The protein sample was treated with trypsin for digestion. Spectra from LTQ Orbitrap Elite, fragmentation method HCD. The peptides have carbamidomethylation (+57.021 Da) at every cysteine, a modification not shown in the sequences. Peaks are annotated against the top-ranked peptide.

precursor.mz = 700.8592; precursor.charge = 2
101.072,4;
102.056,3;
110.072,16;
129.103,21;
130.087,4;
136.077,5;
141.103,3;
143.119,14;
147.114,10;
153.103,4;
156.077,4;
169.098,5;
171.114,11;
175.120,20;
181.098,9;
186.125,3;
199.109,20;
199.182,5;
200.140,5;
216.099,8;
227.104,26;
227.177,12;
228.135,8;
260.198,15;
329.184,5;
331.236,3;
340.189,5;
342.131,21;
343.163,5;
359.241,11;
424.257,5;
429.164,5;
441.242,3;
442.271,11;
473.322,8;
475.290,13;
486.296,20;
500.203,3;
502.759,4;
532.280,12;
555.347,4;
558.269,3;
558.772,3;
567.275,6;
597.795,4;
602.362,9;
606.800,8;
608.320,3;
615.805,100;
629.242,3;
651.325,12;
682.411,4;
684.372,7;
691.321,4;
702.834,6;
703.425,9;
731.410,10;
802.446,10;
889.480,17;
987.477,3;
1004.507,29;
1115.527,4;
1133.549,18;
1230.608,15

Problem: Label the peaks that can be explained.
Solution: 102.056 -> imm(E); 141.103 -> internal AP-CO; 143.119 -> a2; 153.103 -> b2-H2O; 169.098 -> internal AP; 171.114 -> b2; 175.120 -> y1; 199.109 -> internal PE-CO; 227.104 -> internal PE; 342.131 -> internal PED; 429.164 -> internal PEDS; 473.322 -> y4; 500.203 -> internal PEDSA; 502.759 -> y9^2+; 558.269 -> y10-H2O^2+; 558.772 -> y10-H2O^2+ M+1; 567.275 -> y10^2+; 602.362 -> y5; 606.800 -> y11-H2O^2+; 615.805 -> y11^2+; 629.242 -> internal PEDSAE; 651.325 -> y12^2+; 731.410 -> y6; 802.446 -> y7; 889.480 -> y8; 987.477 -> y9-NH3; 1004.507 -> y9; 1133.549 -> y10; 1230.608 -> y11

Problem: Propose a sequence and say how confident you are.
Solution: VAPEDSAEEGLKR
Probability: 99%

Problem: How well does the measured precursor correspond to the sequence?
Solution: Calculated m/z 700.8544 implies an error of +6.8 ppm.

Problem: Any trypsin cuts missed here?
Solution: 1, on the C-terminal side of K12.

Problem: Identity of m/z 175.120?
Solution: The ion observed at m/z 175.120 is y1. It represents the last residue (R), charge 1+.

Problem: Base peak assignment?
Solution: The signal at m/z 615.805 is annotated y11^2+: the last 11 residues (PEDSAEEGLKR), charge 2+.